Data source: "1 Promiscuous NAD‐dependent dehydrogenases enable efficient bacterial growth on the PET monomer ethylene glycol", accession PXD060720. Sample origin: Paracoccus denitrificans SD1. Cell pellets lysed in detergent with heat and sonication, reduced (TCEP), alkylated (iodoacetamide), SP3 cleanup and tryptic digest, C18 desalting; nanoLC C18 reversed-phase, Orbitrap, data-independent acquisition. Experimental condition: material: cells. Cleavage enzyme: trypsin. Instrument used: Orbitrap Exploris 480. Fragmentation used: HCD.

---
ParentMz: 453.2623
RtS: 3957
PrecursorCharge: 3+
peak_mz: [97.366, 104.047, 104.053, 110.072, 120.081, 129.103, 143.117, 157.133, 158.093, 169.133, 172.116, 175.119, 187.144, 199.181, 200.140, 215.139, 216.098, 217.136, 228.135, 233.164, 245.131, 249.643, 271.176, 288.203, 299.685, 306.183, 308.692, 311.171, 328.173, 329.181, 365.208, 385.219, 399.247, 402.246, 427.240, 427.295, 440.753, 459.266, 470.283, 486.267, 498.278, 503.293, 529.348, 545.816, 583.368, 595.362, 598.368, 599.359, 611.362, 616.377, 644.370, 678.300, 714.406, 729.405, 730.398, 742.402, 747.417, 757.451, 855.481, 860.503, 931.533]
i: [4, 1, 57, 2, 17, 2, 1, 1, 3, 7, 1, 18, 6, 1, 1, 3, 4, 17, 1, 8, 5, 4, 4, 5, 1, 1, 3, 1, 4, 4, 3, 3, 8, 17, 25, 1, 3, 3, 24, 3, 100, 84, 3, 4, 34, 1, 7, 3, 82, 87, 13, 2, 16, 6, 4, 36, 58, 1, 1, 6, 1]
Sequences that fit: {"RGGGVALMLTNLR": "weak, 50%", "RGGGVALMLTNIR": "weak, 50%"}
Neutral mass: 1356.765 Da
Peak labels, assuming the first:
104.053 immonium M
158.093 y1-NH3
175.119 y1
187.144 int(LT-CO)
200.140 int(NL-CO)
215.139 int(LT)
216.098 int(TN)
217.136 int(LM-CO)
228.135 int(NL)
245.131 int(LM)
249.643 b6++
271.176 y2-NH3
288.203 y2
299.685 y5-H2O++
306.183 b7++
308.692 y5++
311.171 int(LTN-H2O)
328.173 b4
329.181 int(LTN)
365.208 y6-H2O++
385.219 y3-NH3
399.247 a5
402.246 y3
427.240 b5
459.266 int(LMLT)
470.283 a6
486.267 y4-NH3
498.278 b6
503.293 y4
583.368 a7
598.368 y5-H2O
611.362 b7
616.377 y5
714.406 a8
729.405 y6-H2O
730.398 y6-NH3
742.402 b8
747.417 y6
855.481 b9
860.503 y7
931.533 y8